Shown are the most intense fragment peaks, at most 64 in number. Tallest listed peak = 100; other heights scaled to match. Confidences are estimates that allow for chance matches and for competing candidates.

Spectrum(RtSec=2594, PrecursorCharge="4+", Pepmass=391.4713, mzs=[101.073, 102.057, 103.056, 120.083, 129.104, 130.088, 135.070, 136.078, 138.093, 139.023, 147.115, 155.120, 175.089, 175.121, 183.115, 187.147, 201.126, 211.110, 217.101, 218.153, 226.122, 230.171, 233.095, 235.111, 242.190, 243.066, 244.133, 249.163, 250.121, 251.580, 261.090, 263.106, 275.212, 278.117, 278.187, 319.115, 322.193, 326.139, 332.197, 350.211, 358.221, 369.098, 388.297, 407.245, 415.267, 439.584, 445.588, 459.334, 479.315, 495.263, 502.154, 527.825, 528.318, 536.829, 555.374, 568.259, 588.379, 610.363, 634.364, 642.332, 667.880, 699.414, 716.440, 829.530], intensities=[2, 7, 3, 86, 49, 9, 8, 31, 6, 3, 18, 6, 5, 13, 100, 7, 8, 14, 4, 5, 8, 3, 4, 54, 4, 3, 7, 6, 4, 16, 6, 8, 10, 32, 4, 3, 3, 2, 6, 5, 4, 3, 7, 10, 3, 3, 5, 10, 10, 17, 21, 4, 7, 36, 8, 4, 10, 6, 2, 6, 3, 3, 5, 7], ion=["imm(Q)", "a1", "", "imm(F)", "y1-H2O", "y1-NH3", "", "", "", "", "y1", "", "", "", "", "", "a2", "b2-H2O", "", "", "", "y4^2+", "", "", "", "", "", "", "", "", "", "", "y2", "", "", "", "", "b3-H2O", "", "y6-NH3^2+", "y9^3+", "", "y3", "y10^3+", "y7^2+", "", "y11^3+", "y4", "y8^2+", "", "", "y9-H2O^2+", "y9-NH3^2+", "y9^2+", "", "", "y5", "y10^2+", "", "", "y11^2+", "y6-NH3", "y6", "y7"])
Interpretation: EVDFDKLQEAIKK
Probability: 99%
Mods: none | Formula: C70H115N17O23 | Explained intensity: 45% | Bond coverage: 11 of 12 | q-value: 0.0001 | From protein: Asparagine--tRNA ligase (asnS, A0AAW8RH71) | Protein's organism: Carnobacterium divergens

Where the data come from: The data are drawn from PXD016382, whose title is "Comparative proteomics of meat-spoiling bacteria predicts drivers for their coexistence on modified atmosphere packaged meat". Sample conditions: material: bacterial cells; medium: meat simulation medium; time: exponential growth phase. Digestion protease: trypsin. Spectra from Q Exactive HF-X, fragmentation method HCD.